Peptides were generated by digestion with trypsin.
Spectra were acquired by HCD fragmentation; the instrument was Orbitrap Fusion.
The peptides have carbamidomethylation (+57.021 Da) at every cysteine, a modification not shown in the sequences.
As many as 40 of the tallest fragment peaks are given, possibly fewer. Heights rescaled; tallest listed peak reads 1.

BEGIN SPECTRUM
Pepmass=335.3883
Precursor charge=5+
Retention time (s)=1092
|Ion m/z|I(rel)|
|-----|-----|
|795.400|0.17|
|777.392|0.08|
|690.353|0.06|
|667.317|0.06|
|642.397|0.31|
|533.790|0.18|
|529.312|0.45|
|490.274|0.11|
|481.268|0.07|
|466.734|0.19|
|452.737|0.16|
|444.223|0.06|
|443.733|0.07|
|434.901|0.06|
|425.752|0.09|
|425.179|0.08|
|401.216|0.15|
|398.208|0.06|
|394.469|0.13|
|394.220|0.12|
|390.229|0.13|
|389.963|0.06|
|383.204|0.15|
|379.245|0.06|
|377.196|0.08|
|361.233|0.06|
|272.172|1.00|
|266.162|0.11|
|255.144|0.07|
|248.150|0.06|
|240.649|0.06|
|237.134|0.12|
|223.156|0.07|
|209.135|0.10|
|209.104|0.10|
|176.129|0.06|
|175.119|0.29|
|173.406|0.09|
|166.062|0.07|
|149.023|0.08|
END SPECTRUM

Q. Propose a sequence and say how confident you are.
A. VHKLESEAHLKEPR (prob. 99%)

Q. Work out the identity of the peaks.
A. y1+ at 175.119; y2+ at 272.172; y3+ at 401.216; y4+ at 529.312; y5+ at 642.397; y6++ at 390.229; y7++ at 425.752; y8++ at 490.274; y9++ at 533.790; b2+ at 237.134; y2-NH3+ at 255.144; y3-H2O+ at 383.204; y8-H2O++ at 481.268; AH internal at 209.104; HK internal at 266.162; HKL internal at 379.245; SEAH internal at 425.179